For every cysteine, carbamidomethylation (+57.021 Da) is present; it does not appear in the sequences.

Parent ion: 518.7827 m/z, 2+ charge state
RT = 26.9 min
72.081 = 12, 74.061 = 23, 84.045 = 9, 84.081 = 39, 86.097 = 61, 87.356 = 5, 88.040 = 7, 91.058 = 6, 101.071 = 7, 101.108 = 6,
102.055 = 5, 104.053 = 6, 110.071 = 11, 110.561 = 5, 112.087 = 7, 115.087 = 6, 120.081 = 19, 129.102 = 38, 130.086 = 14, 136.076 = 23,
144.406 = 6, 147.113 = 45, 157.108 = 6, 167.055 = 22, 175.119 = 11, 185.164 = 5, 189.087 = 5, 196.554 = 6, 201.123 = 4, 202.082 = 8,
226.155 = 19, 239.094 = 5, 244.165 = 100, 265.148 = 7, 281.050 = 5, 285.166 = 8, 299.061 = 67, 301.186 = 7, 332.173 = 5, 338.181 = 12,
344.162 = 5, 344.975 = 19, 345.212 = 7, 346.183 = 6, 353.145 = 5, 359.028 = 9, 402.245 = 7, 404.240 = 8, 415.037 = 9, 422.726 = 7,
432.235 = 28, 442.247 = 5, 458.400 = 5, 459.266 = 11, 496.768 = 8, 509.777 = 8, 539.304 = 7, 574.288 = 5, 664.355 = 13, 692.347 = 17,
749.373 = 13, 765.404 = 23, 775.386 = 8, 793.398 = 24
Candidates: {"RQFPYTPK": "99%"}
PTMs: none | Mass error: +0.7 ppm | Share of listed intensity explained: 54% | Cleavages seen: 6 of 7 | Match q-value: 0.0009 | From protein: 2-iminobutanoate/2-iminopropanoate deaminase (RIDA, A0A671U0Y2) | Taxon: Sparus aurata | Order not shown by the fragments: R1-Q2
Fragment assignments: imm. T (74.06), imm. Q-NH3 (84.05), imm. K-NH3 (84.08), imm. Q (101.07), imm. K (101.11), imm. R-NH3 (112.09), imm. F (120.08), y1-H2O (129.10), y1-NH3 (130.09), imm. Y (136.08), y1 (147.11), y2-H2O (226.16), y2 (244.17), b4(2+) (265.15), b2 (285.17), y3 (345.21), a3 (404.24), b3 (432.24), p-H2O(2+) (509.78), a5 (664.36), b5 (692.35), a6 (765.40), b6-H2O (775.39), b6 (793.40)

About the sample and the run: Organism(s): Sparus aurata. Peptides were produced with trypsin as the protease. The mass spectrometer was Q Exactive.